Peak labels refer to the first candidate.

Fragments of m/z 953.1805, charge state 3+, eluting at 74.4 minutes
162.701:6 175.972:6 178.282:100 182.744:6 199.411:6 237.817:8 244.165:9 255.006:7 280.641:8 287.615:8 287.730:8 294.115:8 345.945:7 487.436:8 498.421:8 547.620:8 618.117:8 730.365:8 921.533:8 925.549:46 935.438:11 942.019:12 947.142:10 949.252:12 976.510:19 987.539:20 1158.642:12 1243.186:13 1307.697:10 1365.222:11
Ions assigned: y18 2+ 987.539, y9 976.510, y23 2+ 1243.186, y25 2+ 1365.222, b24 2+ 1307.697, y2 244.165
Candidate: KDEGLLLDTSIRENIALPNLSSFSPK, probability 0.60

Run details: Organism: Bacillus subtilis subsp. subtilis str. 168. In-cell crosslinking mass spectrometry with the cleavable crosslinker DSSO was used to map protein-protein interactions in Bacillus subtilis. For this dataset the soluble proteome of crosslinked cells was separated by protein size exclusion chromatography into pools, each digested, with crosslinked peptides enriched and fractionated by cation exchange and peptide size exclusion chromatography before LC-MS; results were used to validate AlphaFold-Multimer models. Cells crosslinked in suspension with DSSO, lysed; soluble proteome fractionated by protein SEC into pools; tryptic digestion; crosslinked peptides enriched by SCX and separated by peptide SEC; Orbitrap Fusion Lumos or Q Exactive HF LC-MS/MS. Recorded for this sample: strain: 168; material: cells, soluble proteome; treatment: in-cell crosslinking with DSSO; extract: crosslinked peptides enriched by cation exchange and size exclusion chromatography. The proteins were cleaved with trypsin. Instrument | Orbitrap Fusion Lumos.